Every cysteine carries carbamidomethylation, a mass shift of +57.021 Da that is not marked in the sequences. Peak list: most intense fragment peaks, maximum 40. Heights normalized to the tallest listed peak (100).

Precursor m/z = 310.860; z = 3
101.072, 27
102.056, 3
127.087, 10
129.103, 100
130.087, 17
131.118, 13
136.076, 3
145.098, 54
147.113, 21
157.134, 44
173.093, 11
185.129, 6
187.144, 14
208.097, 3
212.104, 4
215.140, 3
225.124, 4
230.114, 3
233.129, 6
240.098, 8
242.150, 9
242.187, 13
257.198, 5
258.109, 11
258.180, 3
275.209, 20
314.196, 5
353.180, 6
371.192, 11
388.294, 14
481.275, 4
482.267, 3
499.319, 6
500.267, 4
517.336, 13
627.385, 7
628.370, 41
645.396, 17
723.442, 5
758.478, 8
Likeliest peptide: TALQELKK
Certainty: 99%
Mods: none
Share of listed intensity explained: 85%
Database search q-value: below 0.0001
Neutral mass: 929.558 Da
Peaks accounted for: 147.113 -> y1 +K | 275.209 -> y2 +K | 388.294 -> y3 +L | 517.336 -> y4 +E | 645.396 -> y5 +Q | 758.478 -> y6 +L | 173.093 -> b2 +TA | 129.103 -> y1-H2O | 130.087 -> y1-NH3 | 257.198 -> y2-H2O | 627.385 -> y5-H2O | 628.370 -> y5-NH3 | 314.196 -> y5-H2O^2+ | 145.098 -> a2 | 258.180 -> a3 | 157.134 -> int(AL-CO) | 185.129 -> int(AL) | 230.114 -> int(QE-CO) | 240.098 -> int(QE-H2O) | 242.150 -> int(LQ) | 242.187 -> int(LK) | 258.109 -> int(QE) | 353.180 -> int(LQE-H2O) | 371.192 -> int(LQE) | 101.072 -> imm. Q | 102.056 -> imm. E

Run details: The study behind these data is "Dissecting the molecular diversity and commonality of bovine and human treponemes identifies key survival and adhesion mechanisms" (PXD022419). Digest: trypsin. The experiment used Q Exactive as its mass spectrometer.